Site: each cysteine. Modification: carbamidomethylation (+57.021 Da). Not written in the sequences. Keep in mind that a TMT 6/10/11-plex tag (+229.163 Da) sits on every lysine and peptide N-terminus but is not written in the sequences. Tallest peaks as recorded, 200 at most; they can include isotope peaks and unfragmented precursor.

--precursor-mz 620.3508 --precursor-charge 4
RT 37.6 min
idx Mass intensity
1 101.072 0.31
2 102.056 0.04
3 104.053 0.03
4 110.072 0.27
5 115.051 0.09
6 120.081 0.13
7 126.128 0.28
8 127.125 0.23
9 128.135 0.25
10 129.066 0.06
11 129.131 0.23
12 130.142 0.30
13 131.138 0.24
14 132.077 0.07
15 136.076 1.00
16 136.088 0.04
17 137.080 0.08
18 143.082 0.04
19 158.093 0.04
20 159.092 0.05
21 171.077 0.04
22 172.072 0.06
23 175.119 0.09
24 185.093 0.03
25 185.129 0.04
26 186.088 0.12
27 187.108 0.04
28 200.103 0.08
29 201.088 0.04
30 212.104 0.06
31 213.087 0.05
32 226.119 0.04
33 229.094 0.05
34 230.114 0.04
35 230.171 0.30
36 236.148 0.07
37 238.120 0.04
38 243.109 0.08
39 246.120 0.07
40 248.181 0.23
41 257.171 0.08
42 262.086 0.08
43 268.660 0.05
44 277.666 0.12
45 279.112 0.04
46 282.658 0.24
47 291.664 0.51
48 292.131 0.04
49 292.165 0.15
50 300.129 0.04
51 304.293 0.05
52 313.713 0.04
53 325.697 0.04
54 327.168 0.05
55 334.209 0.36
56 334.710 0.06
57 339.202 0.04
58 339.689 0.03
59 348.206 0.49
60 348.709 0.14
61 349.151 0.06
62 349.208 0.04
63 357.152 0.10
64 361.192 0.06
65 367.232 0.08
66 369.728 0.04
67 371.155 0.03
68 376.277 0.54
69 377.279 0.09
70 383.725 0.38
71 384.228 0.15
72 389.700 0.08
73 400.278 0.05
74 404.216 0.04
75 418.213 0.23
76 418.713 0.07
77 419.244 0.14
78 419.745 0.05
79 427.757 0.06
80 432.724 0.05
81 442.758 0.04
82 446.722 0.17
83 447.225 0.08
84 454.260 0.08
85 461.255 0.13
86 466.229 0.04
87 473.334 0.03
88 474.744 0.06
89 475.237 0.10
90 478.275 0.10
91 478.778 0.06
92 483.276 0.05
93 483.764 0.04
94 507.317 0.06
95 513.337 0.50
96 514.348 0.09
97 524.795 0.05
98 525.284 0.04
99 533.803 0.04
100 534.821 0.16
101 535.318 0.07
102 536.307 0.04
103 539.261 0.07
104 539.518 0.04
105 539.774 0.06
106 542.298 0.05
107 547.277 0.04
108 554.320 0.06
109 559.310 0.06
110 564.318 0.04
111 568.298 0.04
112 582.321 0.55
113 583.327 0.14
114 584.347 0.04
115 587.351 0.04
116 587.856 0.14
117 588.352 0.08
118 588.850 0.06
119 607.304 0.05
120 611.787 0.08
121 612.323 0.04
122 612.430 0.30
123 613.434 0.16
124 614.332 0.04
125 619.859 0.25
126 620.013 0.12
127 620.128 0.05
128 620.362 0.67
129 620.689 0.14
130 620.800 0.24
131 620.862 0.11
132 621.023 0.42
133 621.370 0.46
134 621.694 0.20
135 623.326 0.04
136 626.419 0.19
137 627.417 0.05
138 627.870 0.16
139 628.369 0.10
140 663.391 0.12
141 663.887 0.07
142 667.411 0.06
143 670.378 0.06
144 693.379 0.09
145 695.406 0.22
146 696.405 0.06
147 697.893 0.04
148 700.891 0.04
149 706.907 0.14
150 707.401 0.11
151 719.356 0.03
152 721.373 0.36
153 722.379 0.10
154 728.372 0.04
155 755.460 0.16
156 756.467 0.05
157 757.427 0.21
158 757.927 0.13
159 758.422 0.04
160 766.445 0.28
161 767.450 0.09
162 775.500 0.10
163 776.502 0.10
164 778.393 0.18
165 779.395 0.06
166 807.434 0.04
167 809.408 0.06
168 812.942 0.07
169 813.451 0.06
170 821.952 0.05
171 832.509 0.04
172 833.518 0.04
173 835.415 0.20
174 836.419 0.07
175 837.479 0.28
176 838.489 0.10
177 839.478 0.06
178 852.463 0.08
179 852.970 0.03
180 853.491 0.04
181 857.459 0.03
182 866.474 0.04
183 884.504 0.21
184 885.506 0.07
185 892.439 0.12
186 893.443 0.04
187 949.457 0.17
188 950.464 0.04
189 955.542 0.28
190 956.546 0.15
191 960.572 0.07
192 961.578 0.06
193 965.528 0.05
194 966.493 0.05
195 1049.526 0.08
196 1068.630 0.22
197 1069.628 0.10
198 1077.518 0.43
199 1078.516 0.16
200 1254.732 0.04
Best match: HSQIAAQTSASVLAEELHK (confident)
Elemental formula: C102[13C]8H182N28[15N]2O34
Monoisotopic mass: 2477.3644 Da
Mass error: +3.9 ppm
Explained intensity: 49%
Protein's organism: Rattus norvegicus
Observed mass: 2477.374 Da
Cleavage: one end was not made by the enzyme
Residues the ladder does not order: none
Annotated peaks: y(1) (376.277), y(2) (513.337), y(2)^2 (257.171), y(3) (626.419), y(3)^2 (313.713), y(4) (755.460), y(5) (884.504), y(5)^2 (442.758), y(6) (955.542), y(6)^2 (478.275), y(7) (1068.630), y(7)^2 (534.821), y(8)^2 (584.347), y(9) (1254.732), y(9)^2 (627.870), y(10)^2 (663.391), y(11)^2 (706.907), y(12)^2 (757.427), b(1) (367.232), b(2) (454.260), b(3) (582.321), b(3)^2 (291.664), b(4) (695.406), b(4)^2 (348.206), b(5) (766.445), b(5)^2 (383.725), b(6) (837.479), b(6)^2 (419.244), b(7) (965.528), b(7)^2 (483.276), b(8)^2 (533.803), y(11)-H2O^2 (697.893), y(13)-NH3^2 (812.942), b(3)-H2O (564.318), b(3)-H2O^2 (282.658), b(4)-H2O^2 (339.202), b(4)-NH3^2 (339.689), b(8)-H2O^2 (524.795), b(8)-NH3^2 (525.284), a(3) (554.320), a(4) (667.411), internal AA (143.082), internal IA (185.129), internal SV (187.108), internal AQ (200.103), internal AE (201.088), internal QT-H2O (212.104), internal QT (230.114), internal QIAA (384.228), imm(Q) (101.072), imm(E) (102.056), imm(H) (110.072), whole tag (230.171), reporter ion (126.128), reporter ion (127.125), reporter ion (128.135), reporter ion (129.131), reporter ion (130.142), reporter ion (131.138), b(3)^2+i (292.165), b(4)^2+i (348.709), b(4)^2+2i (349.208), y(1)+i (377.279), b(6)^2+i (419.745), y(6)^2+i (478.778), y(7)^2+i (535.318), b(3)+i (583.327), y(3)+i (627.417), y(9)^2+i (628.369), y(10)^2+i (663.887), b(4)+i (696.405), y(4)+i (756.467), y(12)^2+i (757.927), y(12)^2+2i (758.422), b(5)+i (767.450), y(13)-NH3^2+i (813.451), b(6)+i (838.489), y(5)+i (885.506), y(6)+i (956.546), y(7)+i (1069.628)

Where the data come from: Sample: Rattus norvegicus. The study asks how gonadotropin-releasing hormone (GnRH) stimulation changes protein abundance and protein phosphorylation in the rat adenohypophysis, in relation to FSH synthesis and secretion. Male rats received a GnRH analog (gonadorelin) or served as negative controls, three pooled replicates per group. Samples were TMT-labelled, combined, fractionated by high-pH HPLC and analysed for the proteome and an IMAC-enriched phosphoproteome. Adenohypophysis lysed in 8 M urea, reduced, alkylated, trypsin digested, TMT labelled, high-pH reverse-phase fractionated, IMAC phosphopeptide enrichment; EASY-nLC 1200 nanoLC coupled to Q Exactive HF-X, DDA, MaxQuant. The sample: material: adenohypophysis; multiplexed conditions: negative control and GnRH (gonadorelin) treated. Proteins were subjected to digestion with trypsin. How were the ions fragmented? By HCD.